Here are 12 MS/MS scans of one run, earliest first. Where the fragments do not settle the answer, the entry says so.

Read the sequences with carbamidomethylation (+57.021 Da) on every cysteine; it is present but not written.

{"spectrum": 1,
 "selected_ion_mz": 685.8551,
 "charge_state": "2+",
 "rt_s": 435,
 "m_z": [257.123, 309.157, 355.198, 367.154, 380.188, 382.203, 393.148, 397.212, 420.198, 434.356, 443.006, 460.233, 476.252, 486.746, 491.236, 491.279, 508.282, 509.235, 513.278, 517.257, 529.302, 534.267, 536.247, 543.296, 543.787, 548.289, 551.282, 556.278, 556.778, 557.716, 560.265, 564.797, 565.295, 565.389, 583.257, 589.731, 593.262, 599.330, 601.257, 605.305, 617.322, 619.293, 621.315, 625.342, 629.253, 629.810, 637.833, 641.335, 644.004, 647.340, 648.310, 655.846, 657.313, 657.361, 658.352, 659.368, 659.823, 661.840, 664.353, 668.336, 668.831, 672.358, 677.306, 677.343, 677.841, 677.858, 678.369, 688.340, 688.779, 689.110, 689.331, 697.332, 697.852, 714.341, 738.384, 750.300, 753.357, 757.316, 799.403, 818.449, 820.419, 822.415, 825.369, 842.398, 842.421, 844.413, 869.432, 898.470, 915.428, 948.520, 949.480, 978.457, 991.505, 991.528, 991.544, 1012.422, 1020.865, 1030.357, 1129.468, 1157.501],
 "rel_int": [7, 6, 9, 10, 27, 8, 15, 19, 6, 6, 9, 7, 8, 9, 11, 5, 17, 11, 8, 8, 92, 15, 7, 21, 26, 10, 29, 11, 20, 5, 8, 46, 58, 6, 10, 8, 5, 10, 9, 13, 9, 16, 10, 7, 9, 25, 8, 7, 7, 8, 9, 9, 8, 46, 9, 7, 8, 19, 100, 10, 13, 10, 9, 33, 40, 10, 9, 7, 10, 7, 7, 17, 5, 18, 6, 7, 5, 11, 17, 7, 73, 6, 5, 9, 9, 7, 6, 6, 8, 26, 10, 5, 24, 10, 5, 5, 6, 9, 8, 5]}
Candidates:
* LEHK[Carbamyl]YQPASVR, 0.90
Residues the ladder does not order: L1-E2, P7-R11
Annotation:
- y5, 529.302
- y7, 820.419
- y9²⁺ iso1, 565.295
- y6, 657.361
- y9²⁺, 564.797
- parent-NH3²⁺ iso1, 677.841
- parent-NH3²⁺, 677.343
- b4, 551.282
- b3, 380.188
- b5, 714.341
- b5-NH3, 697.332
- b4-NH3, 534.267
- y9-NH3²⁺, 556.278
- y8, 991.528
- b6, 842.421
- b6-NH3, 825.369

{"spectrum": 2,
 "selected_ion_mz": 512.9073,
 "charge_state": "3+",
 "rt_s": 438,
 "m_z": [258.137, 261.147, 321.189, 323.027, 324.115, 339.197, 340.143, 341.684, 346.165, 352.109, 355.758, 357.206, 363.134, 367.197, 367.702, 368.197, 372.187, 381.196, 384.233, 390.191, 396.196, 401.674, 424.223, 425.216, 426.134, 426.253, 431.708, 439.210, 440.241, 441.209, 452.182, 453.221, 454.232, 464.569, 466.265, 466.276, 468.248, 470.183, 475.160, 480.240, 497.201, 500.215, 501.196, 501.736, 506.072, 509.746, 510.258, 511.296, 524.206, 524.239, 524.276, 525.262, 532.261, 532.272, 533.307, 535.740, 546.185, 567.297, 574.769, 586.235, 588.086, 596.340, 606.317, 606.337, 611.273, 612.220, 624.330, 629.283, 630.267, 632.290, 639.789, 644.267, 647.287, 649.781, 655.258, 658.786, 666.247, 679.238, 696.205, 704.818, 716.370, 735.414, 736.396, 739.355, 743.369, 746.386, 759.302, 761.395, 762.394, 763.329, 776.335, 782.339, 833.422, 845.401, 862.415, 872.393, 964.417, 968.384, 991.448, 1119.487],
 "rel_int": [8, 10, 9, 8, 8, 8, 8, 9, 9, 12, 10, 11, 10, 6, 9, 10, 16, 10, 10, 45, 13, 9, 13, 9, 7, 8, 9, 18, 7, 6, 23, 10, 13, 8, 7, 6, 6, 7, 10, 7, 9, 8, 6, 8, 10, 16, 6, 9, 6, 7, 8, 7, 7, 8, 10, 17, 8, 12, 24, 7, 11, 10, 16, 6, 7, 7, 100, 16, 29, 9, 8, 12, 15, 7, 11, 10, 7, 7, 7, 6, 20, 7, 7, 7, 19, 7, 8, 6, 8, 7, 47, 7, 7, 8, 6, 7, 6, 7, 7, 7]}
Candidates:
* GVE[Dehydrated]VTVGHEQEEGGK, 0.45
* GVEVT[Dehydrated]VGHEQEEGGK, 0.40
Too few site-determining ions to place the modification firmly.
Annotation (top candidate):
- b7, 624.330
- y7, 776.335
- y4, 390.191
- y6-NH3, 630.267
- internal GHEQ, 452.182
- b8-H2O, 743.369
- b7-H2O, 606.317
- y6-H2O, 629.283
- y4-H2O, 372.187
- b10²⁺, 509.746
- y6, 647.287
- b6, 567.297
- b8²⁺, 381.196
- b13-NH3²⁺, 658.786
- y7-NH3, 759.302
- a4, 339.197
- internal HEQE, 524.206
- b8, 761.395
- b4, 367.197
- b5, 468.248

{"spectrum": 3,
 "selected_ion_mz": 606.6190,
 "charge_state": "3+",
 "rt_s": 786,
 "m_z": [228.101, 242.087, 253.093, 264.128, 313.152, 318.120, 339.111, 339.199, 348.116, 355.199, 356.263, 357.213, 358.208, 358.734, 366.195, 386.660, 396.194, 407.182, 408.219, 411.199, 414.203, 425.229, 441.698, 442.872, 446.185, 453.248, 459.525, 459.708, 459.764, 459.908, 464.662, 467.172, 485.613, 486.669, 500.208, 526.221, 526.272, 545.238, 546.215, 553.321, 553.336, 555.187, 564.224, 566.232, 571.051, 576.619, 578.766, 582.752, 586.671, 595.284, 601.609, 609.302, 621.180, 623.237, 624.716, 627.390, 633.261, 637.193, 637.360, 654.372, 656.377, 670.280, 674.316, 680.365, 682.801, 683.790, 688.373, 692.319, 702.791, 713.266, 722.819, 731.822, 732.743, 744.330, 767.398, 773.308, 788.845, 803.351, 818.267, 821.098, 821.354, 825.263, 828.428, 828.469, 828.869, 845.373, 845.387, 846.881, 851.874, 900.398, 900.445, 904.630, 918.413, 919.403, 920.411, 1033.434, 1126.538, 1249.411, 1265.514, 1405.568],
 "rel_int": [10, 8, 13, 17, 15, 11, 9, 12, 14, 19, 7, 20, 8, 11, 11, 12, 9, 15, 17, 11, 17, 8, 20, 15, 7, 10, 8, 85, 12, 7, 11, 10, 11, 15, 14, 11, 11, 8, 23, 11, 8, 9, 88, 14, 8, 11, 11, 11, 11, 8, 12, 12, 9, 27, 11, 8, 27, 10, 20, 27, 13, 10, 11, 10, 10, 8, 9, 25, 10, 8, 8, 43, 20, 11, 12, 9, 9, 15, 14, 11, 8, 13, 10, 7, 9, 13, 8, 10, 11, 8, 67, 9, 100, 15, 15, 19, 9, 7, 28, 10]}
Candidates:
* KIDPVTMDPEKPCCK, 0.99
Residues the ladder does not order: C13-K15
Annotation:
- y7, 918.413
- y4, 564.224
- y7²⁺, 459.708
- b8, 900.445
- y10, 1265.514
- y10²⁺, 633.261
- b6, 654.372
- y5, 692.319
- y4-H2O, 546.215
- b6-NH3, 637.360
- b3, 357.213
- y8, 1033.434
- y6-H2O, 803.351
- b3-H2O, 339.199
- b7-H2O, 767.398
- y9²⁺, 582.752
- y11²⁺, 682.801
- y3, 467.172
- y13²⁺, 788.845
- b10, 1126.538
- b5, 553.336
- y6, 821.354
- y12-NH3²⁺, 722.819
- y7-H2O, 900.398
- y14²⁺, 845.387

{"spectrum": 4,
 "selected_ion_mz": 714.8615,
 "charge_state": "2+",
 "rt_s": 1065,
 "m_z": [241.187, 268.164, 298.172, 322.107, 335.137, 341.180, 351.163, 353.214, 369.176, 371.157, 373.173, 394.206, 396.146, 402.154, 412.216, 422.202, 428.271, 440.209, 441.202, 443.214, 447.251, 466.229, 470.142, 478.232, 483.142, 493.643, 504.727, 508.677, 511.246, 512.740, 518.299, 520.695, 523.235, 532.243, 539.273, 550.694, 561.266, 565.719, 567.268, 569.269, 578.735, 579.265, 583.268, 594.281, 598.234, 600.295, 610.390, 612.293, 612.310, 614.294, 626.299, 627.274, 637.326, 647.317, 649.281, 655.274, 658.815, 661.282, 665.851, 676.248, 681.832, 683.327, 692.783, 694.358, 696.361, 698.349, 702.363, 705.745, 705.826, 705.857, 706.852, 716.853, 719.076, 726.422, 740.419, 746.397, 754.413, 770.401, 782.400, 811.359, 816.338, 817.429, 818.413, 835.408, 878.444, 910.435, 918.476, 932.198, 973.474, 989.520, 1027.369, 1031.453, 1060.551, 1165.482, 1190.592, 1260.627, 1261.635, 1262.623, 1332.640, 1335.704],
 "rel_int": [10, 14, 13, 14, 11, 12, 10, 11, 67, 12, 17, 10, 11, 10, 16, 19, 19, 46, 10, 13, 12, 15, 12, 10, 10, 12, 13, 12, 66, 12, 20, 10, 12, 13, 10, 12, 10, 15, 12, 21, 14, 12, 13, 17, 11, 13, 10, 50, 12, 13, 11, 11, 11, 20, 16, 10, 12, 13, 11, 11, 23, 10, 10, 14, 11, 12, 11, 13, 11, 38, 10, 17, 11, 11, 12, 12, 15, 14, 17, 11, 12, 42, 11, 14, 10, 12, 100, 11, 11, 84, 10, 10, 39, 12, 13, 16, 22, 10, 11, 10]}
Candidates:
* PAAEAATAVAENSVK, 0.99
Residues the ladder does not order: P1-A2, A3-E4, A10-E11, N12-K15
Annotation:
- y9, 918.476
- y10, 989.520
- b4, 369.176
- b6, 511.246
- b7, 612.293
- b5, 440.209
- y8, 817.429
- y11, 1060.551
- parent-H2O²⁺, 705.857
- y13 iso1, 1261.635
- b5-H2O, 422.202
- b7-H2O, 594.281
- b9, 782.400
- y13, 1260.627
- a5, 412.216
- a4, 341.180
- y4, 447.251
- y7, 746.397
- b8, 683.327
- b4-H2O, 351.163

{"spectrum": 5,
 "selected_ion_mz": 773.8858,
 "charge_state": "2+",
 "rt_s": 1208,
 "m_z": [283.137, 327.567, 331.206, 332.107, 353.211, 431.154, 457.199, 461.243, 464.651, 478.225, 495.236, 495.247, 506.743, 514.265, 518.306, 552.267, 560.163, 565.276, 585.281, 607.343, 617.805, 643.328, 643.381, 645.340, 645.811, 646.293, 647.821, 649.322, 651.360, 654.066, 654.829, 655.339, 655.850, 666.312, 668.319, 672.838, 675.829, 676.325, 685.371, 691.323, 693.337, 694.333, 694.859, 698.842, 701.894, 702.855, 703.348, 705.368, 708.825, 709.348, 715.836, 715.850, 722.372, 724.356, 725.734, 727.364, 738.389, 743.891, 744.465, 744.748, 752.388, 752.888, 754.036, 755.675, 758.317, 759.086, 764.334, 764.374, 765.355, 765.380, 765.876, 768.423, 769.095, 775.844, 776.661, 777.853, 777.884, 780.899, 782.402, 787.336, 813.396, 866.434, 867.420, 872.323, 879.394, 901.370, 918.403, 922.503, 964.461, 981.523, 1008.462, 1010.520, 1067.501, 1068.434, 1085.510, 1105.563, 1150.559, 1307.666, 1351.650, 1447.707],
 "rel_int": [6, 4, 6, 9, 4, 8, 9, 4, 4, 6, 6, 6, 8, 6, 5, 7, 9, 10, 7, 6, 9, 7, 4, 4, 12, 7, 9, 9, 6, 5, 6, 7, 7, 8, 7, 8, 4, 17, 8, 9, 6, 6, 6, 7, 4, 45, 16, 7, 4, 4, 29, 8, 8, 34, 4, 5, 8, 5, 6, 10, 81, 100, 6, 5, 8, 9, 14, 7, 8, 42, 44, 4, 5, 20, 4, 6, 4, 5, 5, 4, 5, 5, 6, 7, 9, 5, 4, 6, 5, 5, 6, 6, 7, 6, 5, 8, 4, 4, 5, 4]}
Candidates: no confident match

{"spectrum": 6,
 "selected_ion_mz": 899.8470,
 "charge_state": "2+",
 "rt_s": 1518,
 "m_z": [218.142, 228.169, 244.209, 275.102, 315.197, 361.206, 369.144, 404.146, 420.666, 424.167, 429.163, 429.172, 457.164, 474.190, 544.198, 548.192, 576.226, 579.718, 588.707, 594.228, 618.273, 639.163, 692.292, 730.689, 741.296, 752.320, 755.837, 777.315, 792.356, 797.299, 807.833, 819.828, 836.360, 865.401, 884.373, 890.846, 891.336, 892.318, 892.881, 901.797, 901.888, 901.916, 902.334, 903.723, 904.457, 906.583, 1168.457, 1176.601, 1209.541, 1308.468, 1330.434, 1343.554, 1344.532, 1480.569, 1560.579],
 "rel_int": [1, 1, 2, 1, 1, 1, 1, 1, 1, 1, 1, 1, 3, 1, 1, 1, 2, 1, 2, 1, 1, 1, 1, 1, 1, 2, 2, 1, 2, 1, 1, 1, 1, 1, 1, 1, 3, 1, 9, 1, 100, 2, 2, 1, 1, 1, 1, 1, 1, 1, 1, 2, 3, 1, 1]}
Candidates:
* GMMHSSCQQEMMDVK, 0.80
Annotation:
- b4, 457.164
- parent-NH3²⁺, 891.336
- b10²⁺, 588.707
- y9-NH3²⁺, 576.226
- y6, 752.320
- y9, 1168.457
- b10-H2O²⁺, 579.718
- b5, 544.198
- y3, 361.206
- parent-H2O²⁺, 890.846
- y13-NH3²⁺, 797.299
- y2-H2O, 228.169

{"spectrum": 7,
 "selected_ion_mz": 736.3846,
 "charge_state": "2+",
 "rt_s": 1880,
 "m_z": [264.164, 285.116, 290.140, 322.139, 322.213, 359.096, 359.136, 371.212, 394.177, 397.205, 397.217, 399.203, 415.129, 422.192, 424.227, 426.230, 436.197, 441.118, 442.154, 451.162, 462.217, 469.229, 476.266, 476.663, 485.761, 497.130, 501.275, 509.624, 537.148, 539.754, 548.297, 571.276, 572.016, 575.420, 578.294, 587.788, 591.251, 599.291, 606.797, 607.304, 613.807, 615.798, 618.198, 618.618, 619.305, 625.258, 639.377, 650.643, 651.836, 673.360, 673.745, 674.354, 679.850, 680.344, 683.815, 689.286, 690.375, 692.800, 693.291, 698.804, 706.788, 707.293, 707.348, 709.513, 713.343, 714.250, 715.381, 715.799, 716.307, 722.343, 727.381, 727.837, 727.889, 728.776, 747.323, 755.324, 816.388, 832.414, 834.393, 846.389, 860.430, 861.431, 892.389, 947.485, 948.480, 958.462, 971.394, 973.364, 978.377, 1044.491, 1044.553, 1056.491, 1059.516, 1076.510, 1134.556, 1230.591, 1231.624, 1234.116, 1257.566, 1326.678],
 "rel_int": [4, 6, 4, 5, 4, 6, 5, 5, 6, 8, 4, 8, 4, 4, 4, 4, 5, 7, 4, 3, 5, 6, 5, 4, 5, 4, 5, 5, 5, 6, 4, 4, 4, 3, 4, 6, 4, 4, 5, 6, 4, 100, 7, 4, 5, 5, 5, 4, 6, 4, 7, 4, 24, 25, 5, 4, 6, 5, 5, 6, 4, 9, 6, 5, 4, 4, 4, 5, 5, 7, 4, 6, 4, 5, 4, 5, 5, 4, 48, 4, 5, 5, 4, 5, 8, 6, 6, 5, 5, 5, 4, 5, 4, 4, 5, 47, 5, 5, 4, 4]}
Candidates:
* LKPGELPTCESLK, 0.99
Residues the ladder does not order: P3-G4, P7-C9, E10-S11, L12-K13
Annotation:
- y11²⁺, 615.798
- y7, 834.393
- y11, 1230.591
- y12²⁺, 679.850
- internal PGEL, 397.205
- b11²⁺ iso1, 607.304
- internal PTC, 359.136
- y7-H2O, 816.388
- b11²⁺, 606.797
- y8, 947.485
- y4, 476.266
- parent-NH3²⁺, 727.889
- parent-H2O²⁺, 727.381
- b3-NH3, 322.213
- y9, 1076.510

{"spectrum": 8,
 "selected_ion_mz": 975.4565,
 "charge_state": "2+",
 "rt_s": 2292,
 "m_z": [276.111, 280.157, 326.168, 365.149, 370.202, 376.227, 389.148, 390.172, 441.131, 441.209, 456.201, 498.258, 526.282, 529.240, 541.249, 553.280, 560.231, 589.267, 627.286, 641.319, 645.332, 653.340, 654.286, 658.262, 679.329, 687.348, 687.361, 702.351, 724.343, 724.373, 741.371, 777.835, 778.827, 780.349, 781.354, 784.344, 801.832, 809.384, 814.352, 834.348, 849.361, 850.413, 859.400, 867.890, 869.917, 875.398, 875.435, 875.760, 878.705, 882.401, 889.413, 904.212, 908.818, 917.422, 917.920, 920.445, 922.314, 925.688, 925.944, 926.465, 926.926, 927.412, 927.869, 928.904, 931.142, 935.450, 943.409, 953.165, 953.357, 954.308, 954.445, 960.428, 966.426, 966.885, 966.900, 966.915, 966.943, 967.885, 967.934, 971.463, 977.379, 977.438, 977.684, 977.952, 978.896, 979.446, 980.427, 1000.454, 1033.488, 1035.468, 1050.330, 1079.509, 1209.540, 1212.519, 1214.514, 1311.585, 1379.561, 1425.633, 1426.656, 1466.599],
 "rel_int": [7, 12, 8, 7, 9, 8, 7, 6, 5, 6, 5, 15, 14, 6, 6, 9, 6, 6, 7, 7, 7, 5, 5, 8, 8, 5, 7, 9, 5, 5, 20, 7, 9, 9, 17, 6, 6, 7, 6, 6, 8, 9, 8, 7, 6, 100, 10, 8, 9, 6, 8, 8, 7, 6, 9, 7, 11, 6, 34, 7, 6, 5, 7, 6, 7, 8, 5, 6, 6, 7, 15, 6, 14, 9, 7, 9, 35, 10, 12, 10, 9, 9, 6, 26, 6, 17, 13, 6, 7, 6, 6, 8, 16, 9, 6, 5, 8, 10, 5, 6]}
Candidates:
* VTPVENTMVDQT[Dehydrated]DYSIR, 0.10
* VTPVENTMVDQTDYS[Dehydrated]IR, 0.10
* VTPVENTMVD[Dehydrated]QTDYSIR, 0.10
* VTPVENTMVDQTD[Dehydrated]YSIR, 0.10
Too few site-determining ions to place the modification firmly.
Annotation (top candidate):
- y15²⁺, 875.398
- parent-NH3²⁺, 966.943
- y16²⁺, 925.944
- b7, 741.371
- y8, 979.446
- y10, 1209.540
- b9-NH3, 954.445
- b5, 526.282
- b3-H2O, 280.157
- b9, 971.463
- y16-NH3²⁺ iso1, 917.920
- internal PVE, 326.168
- y16-NH3²⁺, 917.422
- b7-NH3, 724.343

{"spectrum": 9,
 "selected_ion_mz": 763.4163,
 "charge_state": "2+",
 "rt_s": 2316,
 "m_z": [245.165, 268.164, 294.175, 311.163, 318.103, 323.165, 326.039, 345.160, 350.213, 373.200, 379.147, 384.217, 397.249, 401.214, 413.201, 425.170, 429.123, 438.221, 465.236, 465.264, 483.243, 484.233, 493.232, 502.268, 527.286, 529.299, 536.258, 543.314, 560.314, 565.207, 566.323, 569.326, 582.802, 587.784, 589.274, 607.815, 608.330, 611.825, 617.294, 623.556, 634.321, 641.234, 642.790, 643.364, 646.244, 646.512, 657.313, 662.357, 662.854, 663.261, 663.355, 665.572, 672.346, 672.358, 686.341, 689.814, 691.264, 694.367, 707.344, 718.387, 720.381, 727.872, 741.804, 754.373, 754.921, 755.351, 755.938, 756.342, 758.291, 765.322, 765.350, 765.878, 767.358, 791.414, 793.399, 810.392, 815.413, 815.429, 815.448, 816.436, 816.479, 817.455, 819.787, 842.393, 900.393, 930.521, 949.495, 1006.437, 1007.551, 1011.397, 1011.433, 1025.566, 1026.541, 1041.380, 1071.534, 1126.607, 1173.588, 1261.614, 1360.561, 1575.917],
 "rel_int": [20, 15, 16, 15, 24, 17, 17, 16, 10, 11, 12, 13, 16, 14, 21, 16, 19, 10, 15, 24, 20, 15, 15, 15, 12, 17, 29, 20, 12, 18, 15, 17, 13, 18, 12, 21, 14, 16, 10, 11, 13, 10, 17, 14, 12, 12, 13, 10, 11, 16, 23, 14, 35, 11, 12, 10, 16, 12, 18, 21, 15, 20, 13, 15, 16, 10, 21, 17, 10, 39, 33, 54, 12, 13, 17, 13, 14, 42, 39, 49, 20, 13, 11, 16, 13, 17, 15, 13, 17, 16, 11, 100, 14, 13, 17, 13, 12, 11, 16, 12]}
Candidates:
* ALTNTPIPGTYHLK, 0.90
Residues the ladder does not order: A1-N4, P6-I7, G9-T10, H12-K14
Annotation:
- y9, 1025.566
- y7, 815.448
- y6, 718.387
- b5-H2O, 483.243
- y9-H2O, 1007.551
- y3, 397.249
- parent-NH3²⁺, 754.921
- y11-H2O²⁺, 611.825
- b5-NH3, 484.233
- b10-NH3, 949.495
- b3-H2O, 268.164
- y5-H2O, 643.364
- b8-NH3, 791.414
- y10, 1126.607
- b7-NH3, 694.367
- y4, 560.314
- y12-NH3²⁺, 662.854
- y12-H2O²⁺, 662.357

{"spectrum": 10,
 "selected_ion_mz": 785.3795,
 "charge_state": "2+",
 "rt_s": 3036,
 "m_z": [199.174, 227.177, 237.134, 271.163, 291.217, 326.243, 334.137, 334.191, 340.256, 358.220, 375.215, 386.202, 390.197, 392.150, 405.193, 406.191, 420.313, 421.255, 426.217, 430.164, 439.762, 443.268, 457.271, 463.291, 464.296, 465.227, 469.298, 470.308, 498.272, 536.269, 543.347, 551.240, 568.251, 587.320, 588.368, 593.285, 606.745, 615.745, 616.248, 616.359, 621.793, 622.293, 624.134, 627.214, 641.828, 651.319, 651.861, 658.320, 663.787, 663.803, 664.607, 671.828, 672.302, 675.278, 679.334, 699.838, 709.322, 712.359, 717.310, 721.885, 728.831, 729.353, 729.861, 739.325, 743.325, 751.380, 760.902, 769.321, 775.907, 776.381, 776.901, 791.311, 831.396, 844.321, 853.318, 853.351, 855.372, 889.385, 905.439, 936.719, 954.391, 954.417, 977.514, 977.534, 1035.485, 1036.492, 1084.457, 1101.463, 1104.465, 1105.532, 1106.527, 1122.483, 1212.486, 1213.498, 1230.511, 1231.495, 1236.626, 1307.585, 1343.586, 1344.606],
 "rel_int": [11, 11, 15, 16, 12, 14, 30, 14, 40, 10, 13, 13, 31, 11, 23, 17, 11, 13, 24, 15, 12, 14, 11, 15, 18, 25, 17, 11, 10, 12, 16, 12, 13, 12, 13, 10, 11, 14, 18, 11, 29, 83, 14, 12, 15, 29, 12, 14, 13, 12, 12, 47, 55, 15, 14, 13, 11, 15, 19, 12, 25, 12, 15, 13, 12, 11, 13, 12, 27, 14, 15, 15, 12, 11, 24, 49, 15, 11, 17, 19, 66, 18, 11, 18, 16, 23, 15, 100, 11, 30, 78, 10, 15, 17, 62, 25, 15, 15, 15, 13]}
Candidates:
* LLLEFTDT[Dehydrated]SYEEK, 0.35
* LLLEFTDTS[Dehydrated]YEEK, 0.25
* LLLEFTD[Dehydrated]TSYEEK, 0.25
Too few site-determining ions to place the modification firmly.
Annotation (top candidate):
- y9, 1101.463
- y10, 1230.511
- y11²⁺, 672.302
- y7, 853.351
- b3, 340.256
- internal LEF, 390.197
- internal T[Dehydrated]SY, 334.137
- y12²⁺, 728.831
- y3, 405.193
- y10²⁺ iso1, 616.248
- y8, 954.417
- b4, 469.298
- y10-NH3, 1213.498
- y10-H2O, 1212.486
- y11, 1343.586
- y9-NH3, 1084.457
- y10²⁺, 615.745
- parent-H2O²⁺, 776.381
- y11-NH3²⁺, 663.787
- a5, 588.368
- y4, 568.251
- y9²⁺, 551.240
- b2, 227.177
- y10-H2O²⁺, 606.745
- b5, 616.359

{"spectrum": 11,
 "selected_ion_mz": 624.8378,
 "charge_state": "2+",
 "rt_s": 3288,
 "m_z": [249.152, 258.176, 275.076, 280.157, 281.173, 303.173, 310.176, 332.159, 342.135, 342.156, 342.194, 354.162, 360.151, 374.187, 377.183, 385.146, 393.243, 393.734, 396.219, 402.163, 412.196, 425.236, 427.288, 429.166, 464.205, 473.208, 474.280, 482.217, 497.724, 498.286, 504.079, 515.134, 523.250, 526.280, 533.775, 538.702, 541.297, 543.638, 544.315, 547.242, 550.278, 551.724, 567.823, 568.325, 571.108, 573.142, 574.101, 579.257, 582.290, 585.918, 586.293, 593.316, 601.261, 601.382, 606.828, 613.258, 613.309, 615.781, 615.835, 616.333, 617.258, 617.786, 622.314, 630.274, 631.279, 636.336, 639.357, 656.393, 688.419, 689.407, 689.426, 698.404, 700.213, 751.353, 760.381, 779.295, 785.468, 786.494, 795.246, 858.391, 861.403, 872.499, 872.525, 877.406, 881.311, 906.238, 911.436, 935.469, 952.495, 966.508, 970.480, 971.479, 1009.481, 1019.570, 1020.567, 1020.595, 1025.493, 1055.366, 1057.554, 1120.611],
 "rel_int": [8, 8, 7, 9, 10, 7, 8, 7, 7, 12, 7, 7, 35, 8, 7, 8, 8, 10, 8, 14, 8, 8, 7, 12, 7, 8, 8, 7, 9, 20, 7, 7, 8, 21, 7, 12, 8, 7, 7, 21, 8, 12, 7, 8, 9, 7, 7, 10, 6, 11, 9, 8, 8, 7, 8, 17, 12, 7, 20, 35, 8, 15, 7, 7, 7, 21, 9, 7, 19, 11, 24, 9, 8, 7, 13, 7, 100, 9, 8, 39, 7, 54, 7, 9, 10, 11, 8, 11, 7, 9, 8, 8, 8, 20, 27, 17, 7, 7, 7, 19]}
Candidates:
* QTFSPSIDILK, 0.99
Residues the ladder does not order: I7-K11
Annotation:
- y7, 785.468
- y8, 872.499
- b8-H2O, 858.391
- b3-NH3, 360.151
- parent-NH3²⁺, 616.333
- internal PSIDI, 526.280
- y9, 1019.570
- parent-H2O²⁺, 615.835
- y6, 688.419
- y10, 1120.611
- b9-H2O, 971.479
- y7²⁺, 393.243
- y5, 601.382
- internal FSP, 332.159
- b3, 377.183
- b4, 464.205
- b6-H2O, 630.274

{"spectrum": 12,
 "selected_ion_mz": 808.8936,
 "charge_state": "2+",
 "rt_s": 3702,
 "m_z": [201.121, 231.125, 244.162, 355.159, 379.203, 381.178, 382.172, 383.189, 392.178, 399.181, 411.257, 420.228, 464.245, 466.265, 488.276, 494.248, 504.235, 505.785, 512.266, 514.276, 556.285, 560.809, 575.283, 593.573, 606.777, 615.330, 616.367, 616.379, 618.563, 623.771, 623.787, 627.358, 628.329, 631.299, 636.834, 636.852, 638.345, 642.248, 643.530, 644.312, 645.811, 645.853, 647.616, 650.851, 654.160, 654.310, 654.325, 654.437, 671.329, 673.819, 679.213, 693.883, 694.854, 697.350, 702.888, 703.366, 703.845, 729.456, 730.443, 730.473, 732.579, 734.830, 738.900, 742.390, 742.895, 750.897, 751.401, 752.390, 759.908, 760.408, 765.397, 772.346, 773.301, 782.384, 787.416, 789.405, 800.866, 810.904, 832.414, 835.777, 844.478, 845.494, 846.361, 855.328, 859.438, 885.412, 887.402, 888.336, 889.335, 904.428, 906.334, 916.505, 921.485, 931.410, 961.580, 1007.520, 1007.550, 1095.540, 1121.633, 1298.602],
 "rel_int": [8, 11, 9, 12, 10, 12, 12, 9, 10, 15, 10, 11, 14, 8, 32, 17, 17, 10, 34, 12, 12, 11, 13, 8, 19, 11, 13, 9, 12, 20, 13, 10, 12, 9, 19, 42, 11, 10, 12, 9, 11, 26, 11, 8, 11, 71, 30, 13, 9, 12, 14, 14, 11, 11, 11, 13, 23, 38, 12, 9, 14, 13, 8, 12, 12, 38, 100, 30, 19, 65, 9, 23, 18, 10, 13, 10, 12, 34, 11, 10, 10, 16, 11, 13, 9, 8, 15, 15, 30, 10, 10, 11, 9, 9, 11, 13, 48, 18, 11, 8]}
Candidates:
* DLTS[Phospho]IYDIKPFPK, 0.85
* DLT[Phospho]SIYDIKPFPK, 0.10
Too few site-determining ions to place the modification firmly.
Residues the ladder does not order: P10-F11, P12-K13
Annotation (top candidate):
- y12²⁺, 751.401
- y8, 1007.550
- y6, 729.456
- b5-H3PO4, 512.266
- y4, 488.276
- y11-H3PO4²⁺, 645.853
- parent-H3PO4²⁺, 759.908
- b6, 773.301
- b4-H3PO4, 399.181
- b7, 888.336
- y12-H2O²⁺ iso1, 742.895
- y12-H2O²⁺, 742.390
- y11²⁺, 694.854
- b11-H3PO4²⁺, 638.345
- y9²⁺, 560.809
- internal IYD, 392.178
- y7, 844.478
- y2, 244.162
- y10²⁺, 644.312
- y5, 616.379
- a2, 201.121

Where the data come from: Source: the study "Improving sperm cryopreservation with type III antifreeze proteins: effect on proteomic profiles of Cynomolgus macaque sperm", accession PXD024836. The study asks how antifreeze protein III (AFP III) protects cynomolgus macaque sperm during cryopreservation. Sperm proteomes of three groups were compared: fresh sperm, sperm frozen-thawed without AFP III, and sperm frozen-thawed with 0.1 µg/ml AFP III. Washed sperm were sonicated in lysis buffer, and protein was quantified by BCA and digested with trypsin. Peptides were separated on a 25 cm C18 column with a nanoElute UHPLC and analysed label-free on a timsTOF Pro in PASEF mode. Sample details: organism: Macaca fascicularis; material: sperm. Digestion: trypsin. Run on timsTOF Pro.